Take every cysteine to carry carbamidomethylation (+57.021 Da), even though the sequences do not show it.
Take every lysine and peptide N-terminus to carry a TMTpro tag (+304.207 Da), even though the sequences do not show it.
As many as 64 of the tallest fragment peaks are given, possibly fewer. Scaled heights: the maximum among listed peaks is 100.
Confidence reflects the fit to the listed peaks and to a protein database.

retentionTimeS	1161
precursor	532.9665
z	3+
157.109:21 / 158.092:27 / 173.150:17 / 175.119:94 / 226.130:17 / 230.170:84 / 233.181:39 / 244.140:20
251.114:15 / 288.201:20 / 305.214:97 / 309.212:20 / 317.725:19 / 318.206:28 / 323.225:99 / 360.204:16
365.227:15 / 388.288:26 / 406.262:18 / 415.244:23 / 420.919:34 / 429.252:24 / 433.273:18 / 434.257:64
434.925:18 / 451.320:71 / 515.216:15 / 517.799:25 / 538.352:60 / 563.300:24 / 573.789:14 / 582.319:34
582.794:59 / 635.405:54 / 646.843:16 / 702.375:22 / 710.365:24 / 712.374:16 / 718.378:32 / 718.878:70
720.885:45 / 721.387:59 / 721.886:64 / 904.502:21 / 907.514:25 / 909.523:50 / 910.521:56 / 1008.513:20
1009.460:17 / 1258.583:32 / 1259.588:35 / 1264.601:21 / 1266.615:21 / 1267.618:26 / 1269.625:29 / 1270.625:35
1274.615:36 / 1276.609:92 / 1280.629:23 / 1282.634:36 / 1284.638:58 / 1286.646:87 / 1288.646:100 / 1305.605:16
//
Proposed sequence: EERENPSK
Conf.: 0.99
Close rivals: none close
PTMs: only the fixed ones
Molecular formula: C55[13C]14H115N15[15N]4O23
Calculated mass: 1595.8764 Da
Share of listed intensity explained: 22%
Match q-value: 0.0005
Observed mass: 1595.878 Da
Residues the ladder does not order: E4-N5
Assignments: cleaved tag 305.214, y3(2+) 318.206, b3(2+) 360.204, a1 406.262, b1 434.257, y1 451.320, y6(2+) 517.799, y2 538.352, b2 563.300, b7(2+) 573.789, y7(2+) 582.319, y3 635.405, b3-17 702.375

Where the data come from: organism=Mus musculus. Sample conditions: run type: fraction series; material: leukemia cells from xenograft; health: CRLF2-rearranged Ph-like B-cell acute lymphoblastic leukemia; treatment: ruxolitinib in vivo; extract: TiO2 phosphopeptide enrichment; mixed channels: ruxolitinib 0, 3, 7, 28, 56 days in two xenograft models; fraction: 15. Digested with trypsin. The instrument was Q Exactive HF, and the fragmentation method was HCD.